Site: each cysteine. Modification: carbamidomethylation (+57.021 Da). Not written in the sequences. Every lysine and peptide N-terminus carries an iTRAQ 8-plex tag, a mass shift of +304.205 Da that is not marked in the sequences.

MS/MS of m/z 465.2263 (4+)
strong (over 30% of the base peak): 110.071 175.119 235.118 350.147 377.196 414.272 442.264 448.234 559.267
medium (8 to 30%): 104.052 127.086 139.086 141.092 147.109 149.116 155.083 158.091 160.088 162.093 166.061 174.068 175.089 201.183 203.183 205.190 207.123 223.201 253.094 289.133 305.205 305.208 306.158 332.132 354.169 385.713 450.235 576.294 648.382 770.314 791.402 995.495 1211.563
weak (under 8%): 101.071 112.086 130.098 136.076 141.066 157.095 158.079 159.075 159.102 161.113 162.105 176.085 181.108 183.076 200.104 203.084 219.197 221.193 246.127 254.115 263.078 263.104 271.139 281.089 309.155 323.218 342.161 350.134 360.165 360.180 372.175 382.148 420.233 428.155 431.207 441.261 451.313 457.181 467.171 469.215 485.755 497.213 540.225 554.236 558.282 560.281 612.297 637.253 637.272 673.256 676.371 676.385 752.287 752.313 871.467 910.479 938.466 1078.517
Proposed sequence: HPHDFGTDAQAAMR
Probability: 0.99
Other possibilities: none close
PTMs: only the fixed ones | Elemental formula: C72[13C]7H120N25[15N]O24S | Calculated mass: 1856.8895 Da | Share of listed intensity explained: 65% | Backbone bonds with an ion: 11 of 13 | Neutral mass: 1856.876 Da | Residues whose order the peaks leave open: P2-H3, T7-D8
Ion assignments:
ion	m/z
imm(Q)	101.07
imm(M)	104.05
imm(H)	110.07
imm(R-NH3)	112.09
GT-H2O internal	141.07
y1-NH3	158.09
GT internal	159.08
AM-CO internal	175.09
y1	175.12
AM internal	203.08
PH-CO internal	207.12
PH internal	235.12
HD internal	253.09
AQA internal	271.14
y2-NH3	289.13
cleaved tag	305.21
y2	306.16
PHD internal	350.15
y3-NH3	360.17
y3	377.20
a1	414.27
y4-NH3	431.21
b1	442.26
y4	448.23
HDFG internal	457.18
PHDF internal	497.21
PHDFG internal	554.24
y5-NH3	559.27
y5	576.29
a3	648.38
b3	676.39
b4	791.40
a5	910.48
b5	938.47
b6	995.50
b7-H2O	1078.52
b8	1211.56

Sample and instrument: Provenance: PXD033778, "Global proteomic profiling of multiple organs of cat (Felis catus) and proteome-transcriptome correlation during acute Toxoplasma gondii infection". The sample was sourced from Felis catus. Recorded for this sample: time: 7 days post-infection. The peptides result from digestion with trypsin. The instrument in this experiment was TripleTOF 5600.